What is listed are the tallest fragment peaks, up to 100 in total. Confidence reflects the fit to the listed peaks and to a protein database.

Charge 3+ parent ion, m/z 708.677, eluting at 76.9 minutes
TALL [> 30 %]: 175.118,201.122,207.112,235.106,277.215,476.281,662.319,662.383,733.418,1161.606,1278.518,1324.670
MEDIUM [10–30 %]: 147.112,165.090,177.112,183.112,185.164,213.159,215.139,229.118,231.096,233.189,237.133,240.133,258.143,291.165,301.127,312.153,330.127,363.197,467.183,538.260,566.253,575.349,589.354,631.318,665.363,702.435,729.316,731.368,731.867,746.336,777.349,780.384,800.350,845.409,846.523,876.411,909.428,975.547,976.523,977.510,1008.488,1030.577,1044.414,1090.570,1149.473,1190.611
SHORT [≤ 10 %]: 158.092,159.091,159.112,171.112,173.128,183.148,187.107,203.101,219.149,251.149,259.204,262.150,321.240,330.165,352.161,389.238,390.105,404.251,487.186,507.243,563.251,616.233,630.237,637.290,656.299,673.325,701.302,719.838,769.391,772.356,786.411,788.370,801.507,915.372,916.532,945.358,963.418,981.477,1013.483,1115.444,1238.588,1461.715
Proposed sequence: YAVDDVHYADEIASVLTSR
Match confidence: almost certain
Other possibilities: none
PTMs: none | Elemental formula: C93H142N24O33 | Monoisotopic mass: 2123.0171 Da | Share of listed intensity explained: 51% | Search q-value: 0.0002 | Residues the ladder does not order: Y1-A2, V3-V6
Peaks accounted for: 158.092: y1-NH3 | 159.112: SV-CO internal | 171.112: AV internal | 175.118: y1 | 185.164: VL-CO internal | 187.107: SV internal | 207.112: a2 | 213.159: VL internal | 215.139: LT internal | 235.106: b2 | 237.133: VH internal | 240.133: ASV-H2O internal | 258.143: ASV internal | 262.150: y2 | 301.127: HY internal | 330.127: VDD internal | 352.161: DVH internal | 363.197: y3 | 467.183: DDVH internal | 476.281: y4 | 575.349: y5 | 662.383: y6 | 731.368: y13++ | 731.867: y13++ isotope | 733.418: y7 | 772.356: a7 | 800.350: b7 | 963.418: b8 | 975.547: y9 | 1090.570: y10 | 1149.473: b10 | 1161.606: y11 | 1278.518: b11 | 1324.670: y12 | 1461.715: y13

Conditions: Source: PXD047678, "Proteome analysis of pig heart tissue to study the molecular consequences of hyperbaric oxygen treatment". Taxonomy: Sus scrofa domesticus. Heart tissue minced, Triton X-100 extraction into pellet (myofilaments) and supernatant, SDS solubilisation, FASP digestion, C18/SCX stage-tip fractionation; nanoLC-MS/MS on Q Exactive, C18 column, data-dependent acquisition, positive mode. Digestion: trypsin. Spectra were acquired by HCD fragmentation; the instrument was Q Exactive.